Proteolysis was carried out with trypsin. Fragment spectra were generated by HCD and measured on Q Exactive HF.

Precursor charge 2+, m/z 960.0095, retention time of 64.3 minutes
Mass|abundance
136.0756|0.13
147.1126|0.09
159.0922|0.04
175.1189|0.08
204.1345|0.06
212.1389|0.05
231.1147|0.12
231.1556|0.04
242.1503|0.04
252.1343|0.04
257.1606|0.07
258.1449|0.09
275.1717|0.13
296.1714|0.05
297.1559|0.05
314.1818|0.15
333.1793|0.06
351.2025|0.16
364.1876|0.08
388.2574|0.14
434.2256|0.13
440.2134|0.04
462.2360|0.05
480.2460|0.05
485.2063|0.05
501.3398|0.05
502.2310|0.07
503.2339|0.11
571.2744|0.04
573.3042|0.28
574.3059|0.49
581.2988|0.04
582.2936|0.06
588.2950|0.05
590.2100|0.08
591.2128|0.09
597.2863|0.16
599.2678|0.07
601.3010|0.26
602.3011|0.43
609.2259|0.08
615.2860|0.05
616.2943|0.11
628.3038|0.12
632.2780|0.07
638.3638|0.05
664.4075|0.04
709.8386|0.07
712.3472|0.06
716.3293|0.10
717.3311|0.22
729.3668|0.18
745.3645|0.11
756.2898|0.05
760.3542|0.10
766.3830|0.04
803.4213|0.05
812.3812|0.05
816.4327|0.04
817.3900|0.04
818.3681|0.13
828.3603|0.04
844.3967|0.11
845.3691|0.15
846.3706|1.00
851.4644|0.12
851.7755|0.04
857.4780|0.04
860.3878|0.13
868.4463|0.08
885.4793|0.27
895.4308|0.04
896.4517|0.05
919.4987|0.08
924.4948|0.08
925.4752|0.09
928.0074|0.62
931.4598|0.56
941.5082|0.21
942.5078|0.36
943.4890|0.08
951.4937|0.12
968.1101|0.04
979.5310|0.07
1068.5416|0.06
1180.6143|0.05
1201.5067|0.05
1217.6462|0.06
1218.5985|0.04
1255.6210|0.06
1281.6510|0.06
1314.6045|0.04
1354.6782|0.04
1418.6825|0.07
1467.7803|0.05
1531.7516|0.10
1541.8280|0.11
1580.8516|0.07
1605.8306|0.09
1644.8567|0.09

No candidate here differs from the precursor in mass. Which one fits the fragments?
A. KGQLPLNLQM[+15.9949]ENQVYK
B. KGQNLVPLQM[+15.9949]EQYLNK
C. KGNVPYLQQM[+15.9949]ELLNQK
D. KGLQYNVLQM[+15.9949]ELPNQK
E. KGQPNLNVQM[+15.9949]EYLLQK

Option E, KGQPNLNVQM[+15.9949]EYLLQK. Series b and y, matched ions: 4 for A, 4 for B, 4 for C, 3 for D and 20 for E.

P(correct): 99%
Peak labels:
ion	m/z
immonium Y	136.0756
y1	147.1126
y2-H2O	257.1606
y2-NH3	258.1449
y2	275.1717
b3-H2O	296.1714
b3-NH3	297.1559
b3	314.1818
y3	388.2574
y4	501.3398
b11(2+)	628.3038
b6	638.3638
y5	664.4075
b12(2+)	709.8386
b13(2+)	766.3830
y13(2+)	803.4213
b8	851.4644
p-CH4SO(2+)	928.0074
p-NH3(2+)	951.4937
b9	979.5310
y8	1068.5416
y10-CH4SO	1217.6462
b11	1255.6210
y10	1281.6510
b12-CH4SO	1354.6782
b12	1418.6825
b13	1531.7516
y13-CH4SO	1541.8280
b14-CH4SO	1580.8516
y13	1605.8306
b14	1644.8567